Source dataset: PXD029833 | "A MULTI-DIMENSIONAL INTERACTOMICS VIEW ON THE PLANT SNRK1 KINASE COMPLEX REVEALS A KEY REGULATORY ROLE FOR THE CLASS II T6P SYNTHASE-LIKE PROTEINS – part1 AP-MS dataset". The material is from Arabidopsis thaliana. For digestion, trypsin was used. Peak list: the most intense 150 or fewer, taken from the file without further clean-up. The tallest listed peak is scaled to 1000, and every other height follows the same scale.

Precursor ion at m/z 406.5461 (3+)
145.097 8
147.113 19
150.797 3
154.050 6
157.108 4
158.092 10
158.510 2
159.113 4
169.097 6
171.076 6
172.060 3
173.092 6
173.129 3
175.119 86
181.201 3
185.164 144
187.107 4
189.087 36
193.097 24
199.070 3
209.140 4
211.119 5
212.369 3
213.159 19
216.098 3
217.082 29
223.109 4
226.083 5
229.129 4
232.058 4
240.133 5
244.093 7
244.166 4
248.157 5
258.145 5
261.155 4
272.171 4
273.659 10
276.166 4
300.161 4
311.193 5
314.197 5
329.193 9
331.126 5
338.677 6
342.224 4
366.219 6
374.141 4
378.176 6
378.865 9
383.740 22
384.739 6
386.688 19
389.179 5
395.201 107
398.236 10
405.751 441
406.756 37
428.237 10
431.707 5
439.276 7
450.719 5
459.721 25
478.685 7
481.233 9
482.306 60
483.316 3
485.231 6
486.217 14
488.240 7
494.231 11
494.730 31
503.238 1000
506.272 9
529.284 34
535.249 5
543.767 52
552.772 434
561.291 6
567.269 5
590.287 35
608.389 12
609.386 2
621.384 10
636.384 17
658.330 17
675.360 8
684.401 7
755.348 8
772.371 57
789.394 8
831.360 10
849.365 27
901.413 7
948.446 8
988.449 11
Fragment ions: y1 = 175.119, y4²⁺ = 273.659, y6 = 789.394, y6²⁺ = 395.201, y7²⁺ = 459.721, y8²⁺ = 503.238, y9²⁺ = 552.772, b2 = 213.159, y1-H2O = 157.108, y1-NH3 = 158.092, y2-NH3 = 314.197, y3-NH3 = 428.237, y4-NH3 = 529.284, y5-NH3 = 658.330, y6-NH3 = 772.371, y6-NH3²⁺ = 386.688, y7-NH3 = 901.413, y7-H2O²⁺ = 450.719, y8-NH3 = 988.449, y8-H2O²⁺ = 494.231, y8-NH3²⁺ = 494.730, y9-H2O²⁺ = 543.767, b7-H2O = 755.348, a2 = 185.164, internal VS-CO = 159.113, internal VS-H2O = 169.097, internal VS = 187.107, internal SE-CO = 189.087, internal SE-H2O = 199.070, internal TN = 216.098, internal SE = 217.082, internal EN-H2O = 226.083, internal EN = 244.093, internal SEN = 331.126
Assignment: IVSENETNRR
How sure: 99%
Explained intensity: 69%